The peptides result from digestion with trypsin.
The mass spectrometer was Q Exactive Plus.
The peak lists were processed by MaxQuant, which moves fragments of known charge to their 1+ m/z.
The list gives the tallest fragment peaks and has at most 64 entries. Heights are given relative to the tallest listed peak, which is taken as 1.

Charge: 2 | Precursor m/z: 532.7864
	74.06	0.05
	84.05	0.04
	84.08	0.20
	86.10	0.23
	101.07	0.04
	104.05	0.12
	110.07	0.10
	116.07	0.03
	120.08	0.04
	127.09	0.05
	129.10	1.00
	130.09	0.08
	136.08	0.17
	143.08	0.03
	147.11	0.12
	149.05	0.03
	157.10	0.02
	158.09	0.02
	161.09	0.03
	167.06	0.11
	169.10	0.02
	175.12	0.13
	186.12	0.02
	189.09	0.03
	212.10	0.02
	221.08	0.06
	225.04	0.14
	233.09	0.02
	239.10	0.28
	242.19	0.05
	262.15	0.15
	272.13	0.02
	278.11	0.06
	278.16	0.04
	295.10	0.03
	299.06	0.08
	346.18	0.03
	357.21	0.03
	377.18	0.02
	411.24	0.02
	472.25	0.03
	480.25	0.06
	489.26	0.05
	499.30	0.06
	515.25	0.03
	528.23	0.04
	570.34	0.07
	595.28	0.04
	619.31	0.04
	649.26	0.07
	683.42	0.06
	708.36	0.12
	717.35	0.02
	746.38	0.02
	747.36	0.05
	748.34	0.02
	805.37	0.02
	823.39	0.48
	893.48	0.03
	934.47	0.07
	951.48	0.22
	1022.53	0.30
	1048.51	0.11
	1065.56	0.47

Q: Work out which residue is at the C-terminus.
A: K (lysine).

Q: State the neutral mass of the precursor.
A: Using (m/z − 1.00728) × 2, the mass is 1063.558 Da.

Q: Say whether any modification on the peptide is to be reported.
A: None to report.

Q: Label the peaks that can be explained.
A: y1-H2O at 129.10 | y7 at 823.39 | immonium L/I at 86.10 | y8 at 951.48 | immonium K-NH3 at 84.08 | y1 at 147.11 | y6 at 708.36 | immonium M at 104.05 | y1-NH3 at 130.09 | y8-NH3 at 934.47 | y4 at 480.25 | immonium T at 74.06 | b2 at 242.19 | y5 at 595.28 | y2 at 278.16 | b3 at 357.21 | y7-H2O at 805.37

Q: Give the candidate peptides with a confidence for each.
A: LKDIDTTMK
Confidence: 0.99

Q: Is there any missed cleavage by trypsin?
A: Count: 1. Location: after K2.

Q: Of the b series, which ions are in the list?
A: b2 and b3.

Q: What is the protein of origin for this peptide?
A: UDP-N-acetylglucosamine 1-carboxyvinyltransferase (murA, A0A330GCM5), residues 47 to 55 (other genes whose proteins hold it: 1).

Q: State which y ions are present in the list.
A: y1, y2, y4, y5, y6, y7 and y8.